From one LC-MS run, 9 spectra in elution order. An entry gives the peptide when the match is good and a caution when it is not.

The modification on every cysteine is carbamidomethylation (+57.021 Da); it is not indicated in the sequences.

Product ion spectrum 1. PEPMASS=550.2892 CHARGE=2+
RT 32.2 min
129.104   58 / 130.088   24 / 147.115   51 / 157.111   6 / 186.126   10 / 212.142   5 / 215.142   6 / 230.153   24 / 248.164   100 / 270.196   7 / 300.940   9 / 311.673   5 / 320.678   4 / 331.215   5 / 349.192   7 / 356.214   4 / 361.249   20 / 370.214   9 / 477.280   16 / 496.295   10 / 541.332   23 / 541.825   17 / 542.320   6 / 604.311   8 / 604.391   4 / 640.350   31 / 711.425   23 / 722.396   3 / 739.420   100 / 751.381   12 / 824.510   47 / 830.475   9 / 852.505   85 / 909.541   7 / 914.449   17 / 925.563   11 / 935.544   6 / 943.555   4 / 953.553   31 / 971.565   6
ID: not identified

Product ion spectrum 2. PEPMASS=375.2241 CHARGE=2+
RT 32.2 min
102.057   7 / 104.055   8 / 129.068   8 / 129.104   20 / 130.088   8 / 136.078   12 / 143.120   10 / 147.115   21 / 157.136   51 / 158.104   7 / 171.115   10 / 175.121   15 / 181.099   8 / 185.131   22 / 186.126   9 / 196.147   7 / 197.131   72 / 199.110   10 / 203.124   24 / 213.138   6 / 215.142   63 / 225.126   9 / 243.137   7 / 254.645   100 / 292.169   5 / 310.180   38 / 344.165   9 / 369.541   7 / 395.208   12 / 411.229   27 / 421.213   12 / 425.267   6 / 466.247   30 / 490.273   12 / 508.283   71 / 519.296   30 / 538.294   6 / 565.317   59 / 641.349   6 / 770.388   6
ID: AIVAGYR (confidence 0.65); alternatively another sequence or form (confidence 0.35)
Labelled peaks:
136.078	imm(Y)
157.136	a2
175.121	y1
185.131	b2
395.208	y3
466.247	y4
565.317	y5

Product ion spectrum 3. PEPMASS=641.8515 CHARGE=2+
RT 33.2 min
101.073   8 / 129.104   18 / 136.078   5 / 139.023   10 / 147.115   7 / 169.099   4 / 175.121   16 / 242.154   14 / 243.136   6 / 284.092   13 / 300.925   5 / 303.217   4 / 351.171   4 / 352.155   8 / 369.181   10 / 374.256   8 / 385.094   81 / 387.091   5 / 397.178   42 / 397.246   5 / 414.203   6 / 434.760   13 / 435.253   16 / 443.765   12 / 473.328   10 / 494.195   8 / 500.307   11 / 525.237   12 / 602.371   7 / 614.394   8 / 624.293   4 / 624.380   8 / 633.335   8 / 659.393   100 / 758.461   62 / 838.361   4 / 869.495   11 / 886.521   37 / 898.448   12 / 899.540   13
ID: no peptide assigned

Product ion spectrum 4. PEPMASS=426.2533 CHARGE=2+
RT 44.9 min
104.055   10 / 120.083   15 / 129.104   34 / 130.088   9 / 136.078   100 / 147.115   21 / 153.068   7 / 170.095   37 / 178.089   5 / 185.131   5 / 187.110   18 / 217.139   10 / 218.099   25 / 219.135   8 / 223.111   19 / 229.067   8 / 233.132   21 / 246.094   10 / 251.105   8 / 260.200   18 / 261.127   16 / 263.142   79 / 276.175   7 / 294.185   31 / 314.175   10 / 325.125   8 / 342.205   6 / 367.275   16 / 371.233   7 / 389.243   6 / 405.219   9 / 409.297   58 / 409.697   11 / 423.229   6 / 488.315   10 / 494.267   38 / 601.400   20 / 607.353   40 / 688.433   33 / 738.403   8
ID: YSLVELK (confidence 0.95)
Labelled peaks:
129.104	y1-H2O
130.088	y1-NH3
136.078	imm(Y)
147.115	y1
223.111	a2
251.105	b2
260.200	y2
342.205	int(LVE)
371.233	y3-H2O
389.243	y3
488.315	y4
601.400	y5
688.433	y6

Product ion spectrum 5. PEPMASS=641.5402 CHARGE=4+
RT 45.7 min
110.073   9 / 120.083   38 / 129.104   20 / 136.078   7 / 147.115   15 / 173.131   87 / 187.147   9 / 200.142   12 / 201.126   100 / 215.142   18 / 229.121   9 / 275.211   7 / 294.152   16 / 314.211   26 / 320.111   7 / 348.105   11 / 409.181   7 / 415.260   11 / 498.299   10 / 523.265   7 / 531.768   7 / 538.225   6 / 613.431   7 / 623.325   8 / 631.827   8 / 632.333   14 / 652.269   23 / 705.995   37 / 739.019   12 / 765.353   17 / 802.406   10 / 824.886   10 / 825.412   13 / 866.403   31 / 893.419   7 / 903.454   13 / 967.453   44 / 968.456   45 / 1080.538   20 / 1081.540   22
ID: no peptide assigned

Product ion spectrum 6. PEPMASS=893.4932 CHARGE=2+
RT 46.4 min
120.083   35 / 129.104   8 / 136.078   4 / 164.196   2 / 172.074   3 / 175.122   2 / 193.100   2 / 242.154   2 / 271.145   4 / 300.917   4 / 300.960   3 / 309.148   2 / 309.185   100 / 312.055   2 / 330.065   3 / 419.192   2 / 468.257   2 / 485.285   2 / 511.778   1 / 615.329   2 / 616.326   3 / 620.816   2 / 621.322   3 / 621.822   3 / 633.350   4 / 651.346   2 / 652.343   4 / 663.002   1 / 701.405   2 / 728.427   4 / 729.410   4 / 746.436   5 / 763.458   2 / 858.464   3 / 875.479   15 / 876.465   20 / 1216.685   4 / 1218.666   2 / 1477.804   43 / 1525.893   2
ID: unassigned

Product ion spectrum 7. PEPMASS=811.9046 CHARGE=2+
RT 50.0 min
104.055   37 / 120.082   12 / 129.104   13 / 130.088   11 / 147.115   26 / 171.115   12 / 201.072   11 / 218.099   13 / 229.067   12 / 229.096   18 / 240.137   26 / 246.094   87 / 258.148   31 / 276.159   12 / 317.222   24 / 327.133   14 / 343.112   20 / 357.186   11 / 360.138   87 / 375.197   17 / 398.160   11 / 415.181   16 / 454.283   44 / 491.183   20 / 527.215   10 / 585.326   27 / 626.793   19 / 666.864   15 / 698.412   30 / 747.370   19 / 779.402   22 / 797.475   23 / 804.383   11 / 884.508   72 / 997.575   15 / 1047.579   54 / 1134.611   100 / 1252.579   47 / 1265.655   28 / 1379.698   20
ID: VASLPYDVMNSAEAR (confidence 0.75); alternatively another sequence or form (confidence 0.25)
Labelled peaks:
104.055	imm(M)
171.115	b2
240.137	b3-H2O
258.148	b3
626.793	y11^2
1252.579	y11
Probable second peptide in the scan: MNNMSYSVLMHGLK/2 at m/z 812.90, with y1 147.115, b2 246.094, y3 317.222, b3 360.138, y4 454.283, b4 491.183, y5 585.326, y6 698.412, y7 797.475, y8 884.508, y9 1047.579, y10 1134.611, y11 1265.655, y12 1379.698

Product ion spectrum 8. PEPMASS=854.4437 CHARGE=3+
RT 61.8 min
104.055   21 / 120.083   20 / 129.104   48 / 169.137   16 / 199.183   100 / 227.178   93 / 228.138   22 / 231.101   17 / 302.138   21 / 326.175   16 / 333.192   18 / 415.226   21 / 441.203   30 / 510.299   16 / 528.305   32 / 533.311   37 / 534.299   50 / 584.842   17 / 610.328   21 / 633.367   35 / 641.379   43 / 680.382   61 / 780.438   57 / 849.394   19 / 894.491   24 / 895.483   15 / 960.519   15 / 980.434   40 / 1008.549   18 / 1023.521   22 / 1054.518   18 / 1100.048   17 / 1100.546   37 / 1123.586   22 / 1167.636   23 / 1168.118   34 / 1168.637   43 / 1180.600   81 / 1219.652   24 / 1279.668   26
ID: ILVQDMYSVEVLAHVDTLCLDK (confidence 0.55); alternatively another sequence or form (confidence 0.45)
Labelled peaks:
104.055	imm(M)
199.183	a2
227.178	b2
1054.518	y18^2
1100.546	y9

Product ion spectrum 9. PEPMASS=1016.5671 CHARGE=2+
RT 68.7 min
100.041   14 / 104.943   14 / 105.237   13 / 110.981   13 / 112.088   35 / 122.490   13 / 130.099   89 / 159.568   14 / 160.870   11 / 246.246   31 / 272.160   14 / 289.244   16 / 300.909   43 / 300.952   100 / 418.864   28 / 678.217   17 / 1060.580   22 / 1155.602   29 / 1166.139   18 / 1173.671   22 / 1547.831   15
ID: unidentified

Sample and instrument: Sample conditions: material: bacterial cells; medium: meat simulation medium; time: exponential growth phase. Peptides were produced with trypsin as the protease. Setup: Q Exactive HF-X, HCD.